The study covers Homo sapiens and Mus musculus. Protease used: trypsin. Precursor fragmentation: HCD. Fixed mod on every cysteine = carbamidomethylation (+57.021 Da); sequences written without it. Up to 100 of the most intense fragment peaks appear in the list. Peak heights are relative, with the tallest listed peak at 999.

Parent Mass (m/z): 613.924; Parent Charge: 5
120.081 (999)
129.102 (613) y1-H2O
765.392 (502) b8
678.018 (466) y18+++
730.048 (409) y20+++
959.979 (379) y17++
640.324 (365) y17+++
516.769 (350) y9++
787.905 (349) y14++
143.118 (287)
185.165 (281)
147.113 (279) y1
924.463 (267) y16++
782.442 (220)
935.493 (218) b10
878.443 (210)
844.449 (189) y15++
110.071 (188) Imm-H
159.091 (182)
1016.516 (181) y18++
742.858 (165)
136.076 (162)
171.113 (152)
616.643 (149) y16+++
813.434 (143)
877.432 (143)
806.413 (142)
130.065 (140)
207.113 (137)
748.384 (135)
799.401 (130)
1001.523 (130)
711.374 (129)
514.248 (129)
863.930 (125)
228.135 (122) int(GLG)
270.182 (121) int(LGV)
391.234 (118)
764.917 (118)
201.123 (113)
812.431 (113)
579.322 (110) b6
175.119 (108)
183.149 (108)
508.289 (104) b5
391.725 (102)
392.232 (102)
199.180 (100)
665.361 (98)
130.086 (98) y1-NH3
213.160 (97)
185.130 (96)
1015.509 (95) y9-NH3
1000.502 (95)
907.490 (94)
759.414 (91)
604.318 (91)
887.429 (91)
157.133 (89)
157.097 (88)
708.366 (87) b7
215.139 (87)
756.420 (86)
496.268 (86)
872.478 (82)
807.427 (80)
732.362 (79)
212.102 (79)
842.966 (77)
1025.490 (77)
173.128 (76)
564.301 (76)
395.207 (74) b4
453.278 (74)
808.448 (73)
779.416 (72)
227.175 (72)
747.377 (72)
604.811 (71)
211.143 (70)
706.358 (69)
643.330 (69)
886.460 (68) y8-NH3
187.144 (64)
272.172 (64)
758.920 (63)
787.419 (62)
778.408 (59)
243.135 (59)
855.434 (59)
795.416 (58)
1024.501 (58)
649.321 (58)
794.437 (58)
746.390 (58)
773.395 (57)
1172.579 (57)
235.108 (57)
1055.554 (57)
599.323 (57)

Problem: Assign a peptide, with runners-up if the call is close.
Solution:
1) VSHALAEGLGVIACIGEKLDEREAGITEK (high)
Probable co-eluting peptide: KIPNPDFFEDLEPFK (3+), giving y3 391.23, b6 665.36, y6 748.38, b7 812.43, y7 877.43, y8 1024.50